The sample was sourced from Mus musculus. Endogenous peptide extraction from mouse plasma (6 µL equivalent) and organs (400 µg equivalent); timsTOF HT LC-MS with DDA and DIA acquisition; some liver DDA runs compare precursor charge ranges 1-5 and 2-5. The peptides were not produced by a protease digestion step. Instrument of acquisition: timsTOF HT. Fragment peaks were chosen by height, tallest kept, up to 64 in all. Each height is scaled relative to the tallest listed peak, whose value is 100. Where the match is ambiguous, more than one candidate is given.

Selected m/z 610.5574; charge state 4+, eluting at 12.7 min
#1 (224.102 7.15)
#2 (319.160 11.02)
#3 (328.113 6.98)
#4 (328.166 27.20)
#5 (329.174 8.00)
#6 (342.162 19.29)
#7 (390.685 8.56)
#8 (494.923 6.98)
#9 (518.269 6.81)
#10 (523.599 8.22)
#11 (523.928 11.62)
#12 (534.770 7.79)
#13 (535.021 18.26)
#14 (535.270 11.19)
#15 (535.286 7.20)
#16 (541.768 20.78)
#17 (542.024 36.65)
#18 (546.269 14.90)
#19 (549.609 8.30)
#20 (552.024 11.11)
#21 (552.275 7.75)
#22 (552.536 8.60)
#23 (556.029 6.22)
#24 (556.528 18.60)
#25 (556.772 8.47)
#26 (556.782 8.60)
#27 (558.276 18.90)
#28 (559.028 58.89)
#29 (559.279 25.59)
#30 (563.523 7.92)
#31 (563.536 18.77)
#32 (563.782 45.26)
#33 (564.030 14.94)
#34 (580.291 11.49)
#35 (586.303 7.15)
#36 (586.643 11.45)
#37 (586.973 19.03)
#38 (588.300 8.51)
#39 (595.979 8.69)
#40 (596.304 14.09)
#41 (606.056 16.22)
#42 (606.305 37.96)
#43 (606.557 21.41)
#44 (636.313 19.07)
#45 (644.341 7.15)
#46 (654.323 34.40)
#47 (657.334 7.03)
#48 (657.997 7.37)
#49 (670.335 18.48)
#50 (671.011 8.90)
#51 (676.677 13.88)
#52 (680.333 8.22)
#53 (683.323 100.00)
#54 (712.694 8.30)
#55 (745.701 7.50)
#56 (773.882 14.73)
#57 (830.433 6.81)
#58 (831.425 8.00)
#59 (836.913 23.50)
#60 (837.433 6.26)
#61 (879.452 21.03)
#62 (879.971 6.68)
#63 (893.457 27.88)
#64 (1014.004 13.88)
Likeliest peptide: SSRQSHPLTQSRSGYIPSGHSLG, probability 90%
Formula: C102H163N35O35
Theoretical neutral mass: 2438.2051 Da
Mass error: -1.9 ppm
Order not shown by the fragments: S1-S5, T9-Y15, P17-S18, H20-G23
Fragment assignments:
* 342.162 = b6 2+
* 390.685 = b7 2+
* 518.269 = a5
* 546.269 = b5
* 558.276 = b15 3+
* 586.303 = y17 3+
* 586.643 = y17 3+ isotope
* 586.973 = y17 3+ 2nd isotope
* 595.979 = b16 3+
* 596.304 = b11-H2O 2+
* 606.056 = prec-H2O 4+
* 606.305 = prec-NH3 4+
* 606.557 = prec-NH3 4+ isotope
* 636.313 = y7-H2O
* 654.323 = y7
* 657.334 = b18 3+
* 683.323 = b6
* 773.882 = y15 2+
* 830.433 = y16 2+
* 836.913 = b15 2+
* 893.457 = b8
* 1014.004 = b19 2+